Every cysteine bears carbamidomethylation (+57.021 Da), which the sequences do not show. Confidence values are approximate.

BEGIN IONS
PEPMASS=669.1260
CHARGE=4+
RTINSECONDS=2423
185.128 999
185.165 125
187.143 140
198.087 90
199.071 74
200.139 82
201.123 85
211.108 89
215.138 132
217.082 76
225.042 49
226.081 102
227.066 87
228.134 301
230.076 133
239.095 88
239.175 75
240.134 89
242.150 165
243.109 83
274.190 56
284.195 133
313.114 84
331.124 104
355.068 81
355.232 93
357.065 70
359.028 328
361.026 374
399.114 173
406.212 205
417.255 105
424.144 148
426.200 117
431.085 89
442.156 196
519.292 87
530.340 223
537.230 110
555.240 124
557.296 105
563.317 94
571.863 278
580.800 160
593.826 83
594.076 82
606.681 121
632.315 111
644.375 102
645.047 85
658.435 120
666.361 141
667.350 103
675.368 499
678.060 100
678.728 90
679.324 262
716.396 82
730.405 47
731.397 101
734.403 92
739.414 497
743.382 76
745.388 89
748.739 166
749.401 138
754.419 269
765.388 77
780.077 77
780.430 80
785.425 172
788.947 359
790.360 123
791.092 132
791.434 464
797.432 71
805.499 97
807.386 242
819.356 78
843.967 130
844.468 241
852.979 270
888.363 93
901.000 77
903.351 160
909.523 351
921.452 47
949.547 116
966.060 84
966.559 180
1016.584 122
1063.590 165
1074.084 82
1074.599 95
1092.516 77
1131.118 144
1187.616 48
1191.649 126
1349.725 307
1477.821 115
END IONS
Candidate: ALVQNDTLLQVKGTGANGSFKLNRK with an M+1 precursor (0.90)
Modified residues: none; Formula: C116H198N36O36; Share of listed intensity explained: 52%; Backbone bonds with an ion: 18 of 24
Matched peaks:
* 417.255 = y3
* 530.340 = y4
* 658.435 = y5
* 805.499 = y6
* 949.547 = y8
* 1063.590 = y9
* 1191.649 = y11
* 1349.725 = y13
* 675.368 = y13++
* 1477.821 = y14
* 739.414 = y14++
* 788.947 = y15++
* 852.979 = y16++
* 909.523 = y17++
* 606.681 = y17+++
* 966.060 = y18++
* 644.375 = y18+++
* 1016.584 = y19++
* 678.060 = y19+++
* 716.396 = y20+++
* 1131.118 = y21++
* 754.419 = y21+++
* 185.128 = b2
* 284.195 = b3
* 666.361 = y13-H2O++
* 730.405 = y14-H2O++
* 780.430 = y15-NH3++
* 843.967 = y16-H2O++
* 844.468 = y16-NH3++
* 901.000 = y17-NH3++
* 187.143 = internal TL-CO
* 199.071 = internal DT-H2O
* 200.139 = internal VQ-CO
* 215.138 = internal TL
* 217.082 = internal DT
* 228.134 = internal VQ
* 230.076 = internal ND
* 242.150 = internal LQ
* 243.109 = internal QN
* 313.114 = internal NDT-H2O
* 331.124 = internal NDT
* 355.232 = internal LLQ
* 966.559 = y18++ isotope

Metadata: Biological source: Homo sapiens. Experimental condition: clinical group: rheumatoid arthritis; material: CD14+ monocytes; method: LC-MS/MS Q Exactive. The digesting enzyme was trypsin. Fragmentation mode: HCD.